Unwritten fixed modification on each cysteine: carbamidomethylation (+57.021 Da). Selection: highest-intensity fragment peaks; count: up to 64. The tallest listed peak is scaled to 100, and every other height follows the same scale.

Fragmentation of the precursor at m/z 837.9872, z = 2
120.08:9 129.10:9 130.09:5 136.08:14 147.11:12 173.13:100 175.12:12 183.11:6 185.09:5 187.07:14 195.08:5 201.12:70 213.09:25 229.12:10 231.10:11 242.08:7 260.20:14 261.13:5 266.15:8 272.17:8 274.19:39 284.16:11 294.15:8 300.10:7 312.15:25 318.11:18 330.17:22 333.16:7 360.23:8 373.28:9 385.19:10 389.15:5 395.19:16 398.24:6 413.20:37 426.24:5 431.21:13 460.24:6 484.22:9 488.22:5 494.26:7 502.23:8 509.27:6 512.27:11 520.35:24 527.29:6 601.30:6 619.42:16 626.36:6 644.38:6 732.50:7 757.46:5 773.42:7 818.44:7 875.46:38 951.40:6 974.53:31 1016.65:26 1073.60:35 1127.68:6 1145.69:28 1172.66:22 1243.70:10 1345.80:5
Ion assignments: 147.11 y1+; 260.20 y2+; 373.28 y3+; 520.35 y4+; 619.42 y5+; 732.50 y6+; 1016.65 y10+; 1145.69 y11+; 1345.80 y13+; 201.12 b2+; 330.17 b3+; 431.21 b4+; 129.10 y1-H2O+; 130.09 y1-NH3+; 1127.68 y11-H2O+; 183.11 b2-H2O+; 312.15 b3-H2O+; 413.20 b4-H2O+; 512.27 b5-H2O+; 173.13 a2+; 187.07 int EG; 213.09 int ET-H2O; 229.12 int VE; 231.10 int ET; 360.23 int IVF; 120.08 Imm-F
ID: TVETVEGGGLIVFLLK
Probability correct: 99%
Modified residues: none
Chemical formula: C78H131N17O23
Precursor mass error: -0.3 ppm
Share of listed intensity explained: 55%
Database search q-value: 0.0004
Precursor neutral mass: 1673.960 Da
Order taken from the database: T1-V2, G7-L10

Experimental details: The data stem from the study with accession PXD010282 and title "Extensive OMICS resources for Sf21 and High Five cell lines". Organisms in this study: Spodoptera frugiperda and Trichoplusia ni. Experimental condition: strain: Sf21; material: cells; extract: tryptic peptides, high pH reversed-phase prefractionated; method: MaxQuant Andromeda peak list, HCD FTMS. For digestion, trypsin was used. Where isotope peaks gave a fragment's charge, it was converted to its singly charged m/z.